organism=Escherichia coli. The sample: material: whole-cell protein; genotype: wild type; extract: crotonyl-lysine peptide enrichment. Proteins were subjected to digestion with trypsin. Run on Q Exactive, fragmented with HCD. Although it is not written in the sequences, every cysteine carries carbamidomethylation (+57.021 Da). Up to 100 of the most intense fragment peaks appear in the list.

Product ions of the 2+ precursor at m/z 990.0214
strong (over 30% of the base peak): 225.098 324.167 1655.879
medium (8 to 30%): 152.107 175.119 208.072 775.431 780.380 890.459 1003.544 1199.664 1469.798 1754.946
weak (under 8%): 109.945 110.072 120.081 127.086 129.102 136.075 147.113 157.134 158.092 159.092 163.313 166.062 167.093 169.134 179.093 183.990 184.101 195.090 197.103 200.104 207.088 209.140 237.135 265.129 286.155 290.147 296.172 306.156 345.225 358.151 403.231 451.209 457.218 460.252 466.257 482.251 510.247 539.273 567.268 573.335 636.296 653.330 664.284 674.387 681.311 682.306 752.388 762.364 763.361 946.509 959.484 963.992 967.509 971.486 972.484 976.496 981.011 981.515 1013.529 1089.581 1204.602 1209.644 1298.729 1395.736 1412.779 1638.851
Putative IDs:
1. SHVWGNVK[+68.0262]LDTTGLIDR | confident, 99%
PTMs: crotonylation on K8; Elemental formula: C88H139N25O27; Mass error: +0.5 ppm; Matched intensity: 86%; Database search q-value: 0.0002; Protein: 3-oxoacyl-[acyl-carrier-protein] synthase 1 (fabB, P0A953); Precursor neutral mass: 1978.028 Da
Fragment ions:
y1	175.119
y2	290.147
y3	403.231
y5	573.335
y6	674.387
y7	775.431
y8	890.459
y9	1003.544
y10	1199.664
y11	1298.729
y12	1412.779
y13	1469.798
y14	1655.879
y15	1754.946
y16^2+	946.509
b2	225.098
b3	324.167
b4	510.247
b5	567.268
b6	681.311
b7	780.380
b8	976.496
b9	1089.581
b10	1204.602
b11^2+	653.330
y1-NH3	158.092
y14-NH3	1638.851
b2-H2O	207.088
b3-H2O	306.156
b6-NH3	664.284
b7-H2O	762.364
b7-NH3	763.361
a2	197.103
a3	296.172
a4	482.251
a5	539.273
a7	752.388
precursor-H2O^2+	981.011
precursor-NH3^2+	981.515
int HV-CO	209.140
int HV	237.135
int VW	286.155
int WGN	358.151
int VWGN	457.218
imm(H)	110.072
imm(W)	159.092